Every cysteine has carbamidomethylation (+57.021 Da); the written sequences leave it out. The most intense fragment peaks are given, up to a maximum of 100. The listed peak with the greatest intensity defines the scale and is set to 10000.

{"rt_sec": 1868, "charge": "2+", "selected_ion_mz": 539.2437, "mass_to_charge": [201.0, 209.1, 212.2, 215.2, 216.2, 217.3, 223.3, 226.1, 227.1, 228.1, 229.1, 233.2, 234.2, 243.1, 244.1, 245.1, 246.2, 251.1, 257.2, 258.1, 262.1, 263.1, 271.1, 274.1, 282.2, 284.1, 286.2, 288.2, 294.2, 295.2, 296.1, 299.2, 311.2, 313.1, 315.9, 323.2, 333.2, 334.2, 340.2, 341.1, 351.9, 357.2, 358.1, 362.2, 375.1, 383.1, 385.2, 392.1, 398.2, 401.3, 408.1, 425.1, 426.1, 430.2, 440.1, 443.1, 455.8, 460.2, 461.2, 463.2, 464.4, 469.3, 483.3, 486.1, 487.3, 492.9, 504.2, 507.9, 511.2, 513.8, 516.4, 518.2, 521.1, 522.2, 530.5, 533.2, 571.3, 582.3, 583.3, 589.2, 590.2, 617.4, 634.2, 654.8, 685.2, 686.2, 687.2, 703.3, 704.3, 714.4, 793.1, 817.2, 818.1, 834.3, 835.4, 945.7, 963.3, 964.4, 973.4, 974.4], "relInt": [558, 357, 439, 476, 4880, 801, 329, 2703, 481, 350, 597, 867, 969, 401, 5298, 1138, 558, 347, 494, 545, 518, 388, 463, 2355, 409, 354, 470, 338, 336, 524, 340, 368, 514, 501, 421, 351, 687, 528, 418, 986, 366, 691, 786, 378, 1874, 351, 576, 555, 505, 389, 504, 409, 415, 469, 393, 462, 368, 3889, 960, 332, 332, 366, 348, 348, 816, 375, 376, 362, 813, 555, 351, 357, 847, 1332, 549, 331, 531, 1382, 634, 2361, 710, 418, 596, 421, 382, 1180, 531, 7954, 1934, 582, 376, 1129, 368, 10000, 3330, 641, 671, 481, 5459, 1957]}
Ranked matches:
1. NEMNEWVR (prob. 0.99)
Mods: none
Chemical formula: C45H68N14O15S
Calculated mass: 1076.4709 Da
Precursor mass error: +1.8 ppm
Bond coverage: 6 of 7
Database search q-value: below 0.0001
Protein: Asparagine synthetase [glutamine-hydrolyzing] 1 (asnB, P54420)
Residues the ladder does not order: V7-R8
Assigned peaks:
- 834.3: y6
- 703.3: y5
- 244.1: b2
- 216.2: a2
- 460.2: y3
- 835.4: y6 iso1
- 226.1: b2-H2O
- 589.2: y4
- 274.1: y2
- 704.3: y5 iso1
- 375.1: b3
- 686.2: y5-NH3
- 817.2: y6-NH3
- 461.2: y3 iso1
- 358.1: b3-NH3
- 963.3: y7
- 571.3: y4-H2O
- 687.2: y5-NH3 iso1
- 964.4: y7 iso1
- 818.1: y6-NH3 iso1

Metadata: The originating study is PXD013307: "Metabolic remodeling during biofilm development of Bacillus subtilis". Sample origin: Bacillus subtilis subsp. subtilis NCIB 3610 = ATCC 6051 = DSM 10. Cell pellets lysed in 6 M guanidine HCl with heating, methanol precipitation, reduction/alkylation (TCEP/CAA) in urea, overnight trypsin digestion, Strata-X desalting; peptides analysed by nanoLC-MS/MS on Orbitrap instruments. Recorded for this sample: strain: NCIB 3610; material: pellicle biofilm cells; time: 32 h. The protease used was trypsin. For these spectra the fragmentation method was HCD. Low-resolution MS/MS; allow 0.5 m/z on fragment masses.